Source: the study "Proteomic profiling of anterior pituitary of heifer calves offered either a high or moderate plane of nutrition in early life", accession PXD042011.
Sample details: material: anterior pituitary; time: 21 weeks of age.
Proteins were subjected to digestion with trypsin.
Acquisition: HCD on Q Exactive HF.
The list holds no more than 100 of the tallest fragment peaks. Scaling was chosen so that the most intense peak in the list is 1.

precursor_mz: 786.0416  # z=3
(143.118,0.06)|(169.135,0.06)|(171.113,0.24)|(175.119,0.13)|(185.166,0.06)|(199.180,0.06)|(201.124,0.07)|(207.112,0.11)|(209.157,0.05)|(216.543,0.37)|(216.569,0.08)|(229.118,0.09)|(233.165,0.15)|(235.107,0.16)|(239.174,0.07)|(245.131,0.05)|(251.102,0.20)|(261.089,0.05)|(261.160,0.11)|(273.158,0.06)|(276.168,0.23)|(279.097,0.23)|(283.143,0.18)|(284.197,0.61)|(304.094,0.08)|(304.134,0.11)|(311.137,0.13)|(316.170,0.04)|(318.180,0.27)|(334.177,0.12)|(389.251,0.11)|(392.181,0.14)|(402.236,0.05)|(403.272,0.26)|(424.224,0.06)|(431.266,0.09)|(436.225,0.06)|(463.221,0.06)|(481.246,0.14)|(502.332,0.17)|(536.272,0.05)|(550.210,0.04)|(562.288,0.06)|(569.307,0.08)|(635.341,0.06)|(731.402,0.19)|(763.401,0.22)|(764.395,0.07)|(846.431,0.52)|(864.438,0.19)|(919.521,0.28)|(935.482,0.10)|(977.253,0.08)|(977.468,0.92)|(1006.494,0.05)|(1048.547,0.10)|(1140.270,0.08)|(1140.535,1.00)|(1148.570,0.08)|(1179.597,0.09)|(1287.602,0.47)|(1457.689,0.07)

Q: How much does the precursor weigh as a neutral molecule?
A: That works out to 2355.103 Da: (m/z − 1.00728) × 3.

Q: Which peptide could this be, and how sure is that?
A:
* SFVEVTEEGTEAAAATGAVVMMR | 0.99

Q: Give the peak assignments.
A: 175.12 -> y1; 536.27 -> y4; 635.34 -> y5; 763.40 -> y7; 864.44 -> y8; 935.48 -> y9; 1148.57 -> y12; 235.11 -> b2; 334.18 -> b3; 463.22 -> b4; 562.29 -> b5; 846.43 -> y8-H2O; 316.17 -> b3-H2O; 207.11 -> a2
Likely co-fragmented peptide: IGLFYMDNDLITR [z=2] - 171.11 -> b2; 276.17 -> y2; 284.20 -> b3; 389.25 -> y3; 431.27 -> b4; 502.33 -> y4; 731.40 -> y6; 977.47 -> y8; 1140.54 -> y9; 1287.60 -> y10